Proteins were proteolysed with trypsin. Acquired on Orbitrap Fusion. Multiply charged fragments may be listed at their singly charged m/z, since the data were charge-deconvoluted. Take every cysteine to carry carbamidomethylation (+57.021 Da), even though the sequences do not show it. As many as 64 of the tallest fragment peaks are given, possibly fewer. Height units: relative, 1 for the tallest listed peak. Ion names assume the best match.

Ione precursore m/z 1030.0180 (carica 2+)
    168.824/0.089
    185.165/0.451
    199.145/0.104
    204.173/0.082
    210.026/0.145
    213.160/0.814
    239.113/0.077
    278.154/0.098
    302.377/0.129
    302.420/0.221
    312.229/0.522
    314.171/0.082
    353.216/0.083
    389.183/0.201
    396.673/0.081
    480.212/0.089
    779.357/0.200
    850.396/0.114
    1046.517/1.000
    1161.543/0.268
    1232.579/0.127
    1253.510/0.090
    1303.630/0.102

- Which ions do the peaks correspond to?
  278.154 [y2], 480.212 [y4], 779.357 [y7], 850.396 [y8], 1046.517 [y10], 1161.543 [y11], 1232.579 [y12], 1303.630 [y13], 213.160 [b2], 312.229 [b3], 185.165 [a2], 199.145 [int(VV)], 314.171 [int(VVD)]

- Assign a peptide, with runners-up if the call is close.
  LVVVDTEAADPVAGLESDMK
Chance of being right: 99%
Next best: none in contention

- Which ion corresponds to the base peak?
  The signal at m/z 1046.517 corresponds to y10, namely the last 10 residues (PVAGLESDMK), charge 1+.